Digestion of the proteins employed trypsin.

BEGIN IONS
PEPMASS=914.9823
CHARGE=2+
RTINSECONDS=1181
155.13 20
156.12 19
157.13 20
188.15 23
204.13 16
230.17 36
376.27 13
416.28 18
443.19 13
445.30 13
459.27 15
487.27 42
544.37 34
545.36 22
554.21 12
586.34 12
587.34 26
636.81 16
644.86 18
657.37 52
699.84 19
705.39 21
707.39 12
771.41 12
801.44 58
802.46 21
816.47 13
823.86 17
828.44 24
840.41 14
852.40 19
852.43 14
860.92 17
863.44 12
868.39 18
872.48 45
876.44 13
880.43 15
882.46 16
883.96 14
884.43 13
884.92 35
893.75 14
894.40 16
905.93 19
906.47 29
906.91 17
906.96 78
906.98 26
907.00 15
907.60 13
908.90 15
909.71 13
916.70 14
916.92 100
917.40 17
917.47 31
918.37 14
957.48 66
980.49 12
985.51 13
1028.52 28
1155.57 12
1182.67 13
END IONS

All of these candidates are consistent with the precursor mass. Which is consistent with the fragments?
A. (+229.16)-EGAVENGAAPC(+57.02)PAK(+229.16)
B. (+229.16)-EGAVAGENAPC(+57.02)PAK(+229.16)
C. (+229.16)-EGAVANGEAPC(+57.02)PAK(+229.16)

C, which is (+229.16)-EGAVANGEAPC(+57.02)PAK(+229.16).

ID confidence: very high, 99%
Peaks accounted for:
  230.17 tag ion
  376.27 y1
  459.27 a3
  487.27 b3
  544.37 y3
  586.34 b4
  657.37 b5
  771.41 b6
  801.44 y5
  828.44 b7
  872.48 y6
  906.47 precursor-NH3^2+
  957.48 b8
  1028.52 b9
  1155.57 y9-NH3